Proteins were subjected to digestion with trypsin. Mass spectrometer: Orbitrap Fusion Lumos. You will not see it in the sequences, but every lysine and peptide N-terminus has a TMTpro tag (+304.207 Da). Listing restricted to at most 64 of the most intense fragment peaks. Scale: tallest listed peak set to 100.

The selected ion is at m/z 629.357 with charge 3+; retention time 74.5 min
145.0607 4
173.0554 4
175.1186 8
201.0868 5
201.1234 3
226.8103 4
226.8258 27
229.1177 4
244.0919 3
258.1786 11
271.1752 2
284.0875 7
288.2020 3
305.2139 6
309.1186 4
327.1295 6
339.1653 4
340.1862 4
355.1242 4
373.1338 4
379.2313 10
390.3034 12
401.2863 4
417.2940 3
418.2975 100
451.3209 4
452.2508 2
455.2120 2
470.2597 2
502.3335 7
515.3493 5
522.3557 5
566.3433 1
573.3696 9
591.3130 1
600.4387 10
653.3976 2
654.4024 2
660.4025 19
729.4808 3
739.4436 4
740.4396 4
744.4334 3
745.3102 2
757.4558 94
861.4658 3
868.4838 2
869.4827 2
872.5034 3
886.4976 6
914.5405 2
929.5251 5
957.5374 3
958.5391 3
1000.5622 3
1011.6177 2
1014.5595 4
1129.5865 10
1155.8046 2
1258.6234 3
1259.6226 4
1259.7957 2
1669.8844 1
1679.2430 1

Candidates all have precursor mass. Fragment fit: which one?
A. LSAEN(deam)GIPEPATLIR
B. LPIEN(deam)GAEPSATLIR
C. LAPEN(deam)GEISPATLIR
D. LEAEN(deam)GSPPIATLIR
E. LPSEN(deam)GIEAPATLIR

B - LPIEN(deam)GAEPSATLIR. b and y ions matched in the spectrum: 6 for A, 17 for B, 9 for C, 6 for D and 7 for E.

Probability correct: 0.99
Marked peaks:
* 418.2975 = b1
* 757.4558 = y7
* 660.4025 = y6
* 390.3034 = a1
* 600.4387 = a3
* 379.2313 = y7(2+)
* 573.3696 = y5
* 175.1186 = y1
* 502.3335 = y4
* 886.4976 = y8
* 305.2139 = cleaved tag
* 515.3493 = b2
* 201.0868 = internal AE
* 929.5251 = b6
* 1014.5595 = y10
* 401.2863 = y3
* 340.1862 = internal PIE
* 1259.6226 = y12 13C
* 373.1338 = internal EN(deam)GA
* 145.0607 = internal N(deam)G-28
* 739.4436 = y7-18
* 173.0554 = internal N(deam)G
* 244.0919 = internal N(deam)GA
* 872.5034 = b5
* 288.2020 = y2
* 1000.5622 = b7
* 1258.6234 = y12
* 958.5391 = y9 13C
* 957.5374 = y9
* 271.1752 = y2-17
* 470.2597 = internal PSATL
* 455.2120 = internal PIEN(deam)
* 868.4838 = y8-18